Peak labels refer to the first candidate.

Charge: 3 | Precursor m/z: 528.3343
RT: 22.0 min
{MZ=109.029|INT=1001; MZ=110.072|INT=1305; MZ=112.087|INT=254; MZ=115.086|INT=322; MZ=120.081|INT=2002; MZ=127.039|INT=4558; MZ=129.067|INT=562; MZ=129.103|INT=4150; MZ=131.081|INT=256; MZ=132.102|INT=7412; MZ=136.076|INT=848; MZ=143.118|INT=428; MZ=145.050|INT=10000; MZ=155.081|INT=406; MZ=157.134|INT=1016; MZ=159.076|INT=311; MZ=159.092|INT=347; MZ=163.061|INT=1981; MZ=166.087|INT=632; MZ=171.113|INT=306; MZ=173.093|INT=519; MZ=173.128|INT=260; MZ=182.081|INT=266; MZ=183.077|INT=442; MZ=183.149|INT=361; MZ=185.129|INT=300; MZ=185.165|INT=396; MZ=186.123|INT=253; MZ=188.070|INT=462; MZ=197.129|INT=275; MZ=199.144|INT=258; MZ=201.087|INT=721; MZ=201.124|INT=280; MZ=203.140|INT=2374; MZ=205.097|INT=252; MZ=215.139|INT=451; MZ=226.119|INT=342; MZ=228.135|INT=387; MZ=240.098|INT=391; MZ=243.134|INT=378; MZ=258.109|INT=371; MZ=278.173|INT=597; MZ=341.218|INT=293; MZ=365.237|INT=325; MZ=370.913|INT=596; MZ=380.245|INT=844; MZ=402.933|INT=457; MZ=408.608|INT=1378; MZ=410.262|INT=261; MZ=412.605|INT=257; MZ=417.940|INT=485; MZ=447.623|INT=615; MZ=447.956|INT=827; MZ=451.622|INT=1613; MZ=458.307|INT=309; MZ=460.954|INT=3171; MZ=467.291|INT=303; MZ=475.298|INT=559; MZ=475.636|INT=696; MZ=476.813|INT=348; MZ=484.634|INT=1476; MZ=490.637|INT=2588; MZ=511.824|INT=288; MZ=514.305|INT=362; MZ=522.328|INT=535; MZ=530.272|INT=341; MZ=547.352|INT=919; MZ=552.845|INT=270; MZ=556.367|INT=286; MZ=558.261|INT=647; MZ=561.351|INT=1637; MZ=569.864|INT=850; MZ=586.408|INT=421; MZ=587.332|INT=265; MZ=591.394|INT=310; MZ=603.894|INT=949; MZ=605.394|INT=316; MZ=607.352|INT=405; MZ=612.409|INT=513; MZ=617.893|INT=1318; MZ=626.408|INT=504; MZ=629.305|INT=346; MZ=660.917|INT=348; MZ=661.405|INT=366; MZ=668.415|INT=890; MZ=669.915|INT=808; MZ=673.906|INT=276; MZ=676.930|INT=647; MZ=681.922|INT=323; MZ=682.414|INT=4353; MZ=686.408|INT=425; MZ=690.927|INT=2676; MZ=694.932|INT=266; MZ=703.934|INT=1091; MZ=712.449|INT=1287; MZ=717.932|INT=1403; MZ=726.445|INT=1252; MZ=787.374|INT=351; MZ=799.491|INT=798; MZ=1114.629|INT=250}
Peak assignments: 132.10 y1, 682.41 b11-NH3++, 690.93 b11++, 490.64 y12+++, 203.14 y2, 561.35 b9-NH3++, 717.93 b12-NH3++, 617.89 b10-NH3++, 726.45 b12++, 569.86 b9++, 447.96 y11+++ M+1, 447.62 y11+++, 278.17 b4++, 522.33 precursor-H2O+++, 626.41 b10++, 215.14 a2, 243.13 b2, 476.81 b7++, 681.92 b11-H2O++, 185.13 y2-H2O, 112.09 Imm-R-NH3
Call: IERRKIRSVIEAL, very likely, 90%
Theoretical neutral mass: 1581.9679 Da; Precursor error: +8.3 ppm; Bond coverage: 8 of 12; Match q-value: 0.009; Protein match: Putative Vitamin B12 transporter BtuB (NITMOv2_1830, A0A0K2GBC1); Position in protein: 70-82; Protein's organism: Nitrospira moscoviensis; Order not fixed by the main ion series: K5-R7, S8-V9

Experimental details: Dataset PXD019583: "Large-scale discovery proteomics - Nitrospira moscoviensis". Species sampled: Nitrospira moscoviensis. Recorded for this sample: strain: M-1; genome: NZ_CP011801.1; material: cells; medium: NOB mineral salts medium with nitrite; setting: membrane bioreactor, steady state; extract: membrane protein fraction (DDM solubilised). The protease here was chymotrypsin. The instrument in this experiment was Q Exactive.